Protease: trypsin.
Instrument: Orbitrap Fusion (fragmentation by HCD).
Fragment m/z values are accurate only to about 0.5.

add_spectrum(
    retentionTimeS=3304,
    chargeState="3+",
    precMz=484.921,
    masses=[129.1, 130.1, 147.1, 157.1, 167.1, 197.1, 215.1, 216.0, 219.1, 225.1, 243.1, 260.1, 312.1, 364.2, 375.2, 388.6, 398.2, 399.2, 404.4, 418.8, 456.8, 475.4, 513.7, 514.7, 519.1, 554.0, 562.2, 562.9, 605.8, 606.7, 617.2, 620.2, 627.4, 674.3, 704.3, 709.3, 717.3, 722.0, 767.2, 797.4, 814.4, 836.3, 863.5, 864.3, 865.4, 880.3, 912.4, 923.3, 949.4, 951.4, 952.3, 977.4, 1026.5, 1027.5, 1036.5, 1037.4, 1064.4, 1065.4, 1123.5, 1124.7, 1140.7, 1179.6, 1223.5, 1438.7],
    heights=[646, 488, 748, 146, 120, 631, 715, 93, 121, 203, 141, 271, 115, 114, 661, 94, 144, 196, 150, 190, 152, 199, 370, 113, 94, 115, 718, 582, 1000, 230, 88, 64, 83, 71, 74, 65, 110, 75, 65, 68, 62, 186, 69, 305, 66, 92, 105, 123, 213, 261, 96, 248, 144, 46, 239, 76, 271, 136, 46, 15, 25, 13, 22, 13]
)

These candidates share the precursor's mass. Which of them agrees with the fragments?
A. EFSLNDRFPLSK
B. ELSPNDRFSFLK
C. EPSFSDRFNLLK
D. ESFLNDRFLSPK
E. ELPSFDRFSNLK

Option B. Matches among the b and y ions: 3 for A, 12 for B, 2 for C, 4 for D and 6 for E.

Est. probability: 99%
Peak identities: 147.1 = y1+, 260.1 = y2+, 797.4 = y6+, 912.4 = y7+, 456.8 = y7++, 1026.5 = y8+, 513.7 = y8++, 1123.5 = y9+, 562.2 = y9++, 375.2 = y9+++, 605.8 = y10++, 404.4 = y10+++, 243.1 = b2+, 129.1 = y1-H2O+, 225.1 = b2-H2O+, 312.1 = b3-H2O+, 215.1 = a2+, 399.2 = y6++ or a4+, 1027.5 = y8+ isotope, 1124.7 = y9+ isotope